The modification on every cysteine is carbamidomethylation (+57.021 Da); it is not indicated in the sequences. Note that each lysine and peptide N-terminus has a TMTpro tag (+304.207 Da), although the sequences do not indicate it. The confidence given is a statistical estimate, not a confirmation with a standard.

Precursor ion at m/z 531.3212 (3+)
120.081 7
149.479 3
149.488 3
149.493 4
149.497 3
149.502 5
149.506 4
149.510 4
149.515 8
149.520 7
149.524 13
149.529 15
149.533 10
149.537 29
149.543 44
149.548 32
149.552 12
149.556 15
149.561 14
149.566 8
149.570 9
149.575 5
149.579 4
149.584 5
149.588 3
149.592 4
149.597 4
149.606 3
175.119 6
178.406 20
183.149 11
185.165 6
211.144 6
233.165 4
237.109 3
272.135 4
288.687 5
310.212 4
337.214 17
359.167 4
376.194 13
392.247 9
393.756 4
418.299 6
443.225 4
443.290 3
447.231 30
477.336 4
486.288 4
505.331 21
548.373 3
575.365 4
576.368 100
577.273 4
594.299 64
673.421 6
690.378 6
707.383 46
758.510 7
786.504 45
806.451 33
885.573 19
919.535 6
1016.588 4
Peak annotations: y1 +R at 175.12, y3 +SN at 376.19, y4 +A at 447.23, y5 +F at 594.30, y6 +I at 707.38, y7 +V at 806.45, y8 +I at 919.54, y9 +P at 1016.59, b1 +S at 392.25, b2 +I at 505.33, b3 +A at 576.37, b4 +P at 673.42, b5 +I at 786.50, b6 +V at 885.57, y2-NH3 at 272.14, y3-NH3 at 359.17, y5-NH3 at 577.27, a2 at 477.34, a3 at 548.37, a5 at 758.51, int(PI-CO) at 183.15, int(PI) at 211.14, int(PIV) at 310.21, F immonium at 120.08
Peptide: SIAPIVIFASNR
Probability correct: 99%
Modifications: only the fixed ones
Calculated mass: 1590.9418 Da
Error: -0.0 ppm
Explained intensity: 56%
Backbone bonds with an ion: 10 of 11
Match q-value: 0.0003
Protein match: RuvB-like 1 (RUVBL1, Q9Y265)
Species: Homo sapiens
Neutral mass: 1590.942 Da
Specificity: one end was not made by the enzyme
Residues the ladder does not order: S10-N11

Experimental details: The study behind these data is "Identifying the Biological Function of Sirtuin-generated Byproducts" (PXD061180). Source species: Homo sapiens. Conditions of this sample: strain: HCT116; material: cell lysate; extract: soluble fraction after 48-58 °C heat gradient; multiplexed treatments: water control, O-acetyl-ADP-ribose, ADP-ribose, nicotinamide, NAD, AMP (1 mM each). The sample was digested using trypsin. MS2 spectra: HCD, acquired on Orbitrap Fusion Lumos.